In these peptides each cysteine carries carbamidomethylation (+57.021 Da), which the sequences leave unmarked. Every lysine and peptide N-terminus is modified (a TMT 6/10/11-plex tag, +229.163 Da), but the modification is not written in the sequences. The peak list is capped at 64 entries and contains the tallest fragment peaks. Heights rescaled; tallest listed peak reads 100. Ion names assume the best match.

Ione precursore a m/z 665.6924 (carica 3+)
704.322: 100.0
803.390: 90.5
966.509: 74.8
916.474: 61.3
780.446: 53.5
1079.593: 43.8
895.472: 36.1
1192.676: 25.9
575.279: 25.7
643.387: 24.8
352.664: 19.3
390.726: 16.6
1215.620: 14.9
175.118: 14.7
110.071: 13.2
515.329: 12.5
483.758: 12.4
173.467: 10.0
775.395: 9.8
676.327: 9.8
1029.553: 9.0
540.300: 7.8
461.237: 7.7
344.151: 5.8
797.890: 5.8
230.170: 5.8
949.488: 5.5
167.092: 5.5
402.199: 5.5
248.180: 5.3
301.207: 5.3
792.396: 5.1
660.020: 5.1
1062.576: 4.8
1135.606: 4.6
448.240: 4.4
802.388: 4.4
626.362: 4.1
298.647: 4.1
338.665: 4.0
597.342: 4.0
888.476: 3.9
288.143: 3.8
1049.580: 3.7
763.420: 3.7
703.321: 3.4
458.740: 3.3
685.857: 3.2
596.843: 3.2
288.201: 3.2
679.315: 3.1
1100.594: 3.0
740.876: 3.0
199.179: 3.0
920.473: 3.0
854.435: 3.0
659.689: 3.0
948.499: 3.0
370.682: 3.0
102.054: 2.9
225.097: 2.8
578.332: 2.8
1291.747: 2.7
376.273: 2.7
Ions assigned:
102.054: immonium E
110.071: immonium H
175.118: y1
230.170: whole tag
288.201: y2
301.207: b1
390.726: y6 2+
448.240: y7 2+
461.237: b2
483.758: y8 2+
515.329: y4
540.300: y9 2+
575.279: b3
596.843: y10 2+
597.342: y10 2+ 13C
626.362: y5-NH3
643.387: y5
659.689: prec-H2O 3+
660.020: prec-NH3 3+
676.327: a4
704.322: b4
740.876: b11 2+
763.420: y6-NH3
775.395: a5
780.446: y6
797.890: b12 2+
803.390: b5
854.435: b13 2+
888.476: a6
895.472: y7
916.474: b6
948.499: y8-H2O
949.488: y8-NH3
966.509: y8
1029.553: b7
1062.576: y9-NH3
1079.593: y9
1100.594: b8
1192.676: y10
1215.620: b9
1291.747: y11
Rank 1: ACNEVLIADHQNLLR (0.99)
Modifications: only the fixed ones; Elemental formula: C82[13C]4H144N25[15N]O26S; Theoretical neutral mass: 1994.0570 Da; Error: -0.8 ppm; Explained intensity: 87%; Backbone bonds with an ion: 14 of 14; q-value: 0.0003; Protein match: Cullin-1 (CTHT_0039150, G0S3W8); Location: 283-297; Taxon: Chaetomium thermophilum

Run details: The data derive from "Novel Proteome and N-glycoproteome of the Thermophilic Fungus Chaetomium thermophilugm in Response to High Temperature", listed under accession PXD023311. organism=Thermochaetoides thermophila. Conditions of this sample: strain: CGMCC 3.17990; material: mycelium; medium: CCM medium; time: 3 days growth; temperature: 30, 50 and 55 °C mixed in one TMT set; fraction: 18. Digestion enzyme: trypsin. MS instrument: Q Exactive Plus | fragmentation: HCD.